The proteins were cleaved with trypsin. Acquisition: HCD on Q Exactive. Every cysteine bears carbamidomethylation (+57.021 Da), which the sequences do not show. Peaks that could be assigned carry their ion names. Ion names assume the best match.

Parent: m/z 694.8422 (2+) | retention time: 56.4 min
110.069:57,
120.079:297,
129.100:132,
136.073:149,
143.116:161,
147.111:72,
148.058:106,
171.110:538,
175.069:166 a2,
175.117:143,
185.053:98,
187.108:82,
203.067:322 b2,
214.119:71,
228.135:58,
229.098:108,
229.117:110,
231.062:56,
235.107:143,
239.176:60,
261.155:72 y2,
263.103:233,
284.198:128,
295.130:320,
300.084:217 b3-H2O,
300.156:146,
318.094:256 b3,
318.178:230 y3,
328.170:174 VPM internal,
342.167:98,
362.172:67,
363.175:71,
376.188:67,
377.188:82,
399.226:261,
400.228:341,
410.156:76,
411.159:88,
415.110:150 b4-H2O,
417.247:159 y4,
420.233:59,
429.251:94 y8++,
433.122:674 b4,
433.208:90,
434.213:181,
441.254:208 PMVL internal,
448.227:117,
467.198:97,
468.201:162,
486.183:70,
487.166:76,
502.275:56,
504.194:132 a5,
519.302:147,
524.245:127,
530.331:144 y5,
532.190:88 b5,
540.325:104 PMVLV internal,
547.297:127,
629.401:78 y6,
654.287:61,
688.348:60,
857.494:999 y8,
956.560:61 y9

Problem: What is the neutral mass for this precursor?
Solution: The neutral mass is 1387.670 Da, from (m/z − 1.00728) × 2.

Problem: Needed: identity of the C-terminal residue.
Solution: Lysine [K].

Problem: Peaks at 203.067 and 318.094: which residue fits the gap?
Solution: For a gap of 115.027, the match is aspartate (D), with residue mass 115.027.

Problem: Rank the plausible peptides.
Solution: DSDDVPMVLVGNK [0.99]